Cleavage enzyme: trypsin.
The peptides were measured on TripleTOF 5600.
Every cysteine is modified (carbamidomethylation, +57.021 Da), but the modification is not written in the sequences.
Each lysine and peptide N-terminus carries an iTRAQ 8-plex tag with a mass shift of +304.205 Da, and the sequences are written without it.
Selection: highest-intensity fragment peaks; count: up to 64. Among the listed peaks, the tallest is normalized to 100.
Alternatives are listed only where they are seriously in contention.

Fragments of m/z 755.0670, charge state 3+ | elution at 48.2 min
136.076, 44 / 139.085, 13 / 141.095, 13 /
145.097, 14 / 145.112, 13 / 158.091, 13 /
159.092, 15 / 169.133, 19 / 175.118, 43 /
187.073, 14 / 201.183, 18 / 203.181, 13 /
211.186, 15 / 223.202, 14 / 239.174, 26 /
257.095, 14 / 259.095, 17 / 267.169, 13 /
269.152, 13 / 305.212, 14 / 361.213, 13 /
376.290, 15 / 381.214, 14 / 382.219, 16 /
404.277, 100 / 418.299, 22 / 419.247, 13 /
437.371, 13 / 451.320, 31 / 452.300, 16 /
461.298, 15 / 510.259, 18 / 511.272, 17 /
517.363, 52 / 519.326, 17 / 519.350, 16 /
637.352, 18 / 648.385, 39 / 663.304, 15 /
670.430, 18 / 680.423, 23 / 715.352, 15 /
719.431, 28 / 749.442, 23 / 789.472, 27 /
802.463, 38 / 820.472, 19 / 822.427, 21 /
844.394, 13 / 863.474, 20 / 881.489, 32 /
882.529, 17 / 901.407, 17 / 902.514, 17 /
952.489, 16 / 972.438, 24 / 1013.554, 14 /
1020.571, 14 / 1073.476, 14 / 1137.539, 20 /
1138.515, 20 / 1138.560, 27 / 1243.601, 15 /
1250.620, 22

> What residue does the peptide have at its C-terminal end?
Arginine [R].

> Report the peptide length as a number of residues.
Number of residues: 18.

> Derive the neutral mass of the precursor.
(m/z − 1.00728) × 3 = 2262.179 Da.

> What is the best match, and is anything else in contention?
TLEATISGLTAGEEYTFR 99%

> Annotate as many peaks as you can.
175.12 → y1
715.35 → y5
844.39 → y6
901.41 → y7
972.44 → y8
1073.48 → y9
1243.60 → y11
519.35 → b2
648.39 → b3
719.43 → b4
820.47 → b5
1020.57 → b7
158.09 → y1-NH3
802.46 → b5-H2O
136.08 → Imm-Y
305.21 → cleaved tag

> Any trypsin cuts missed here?
No.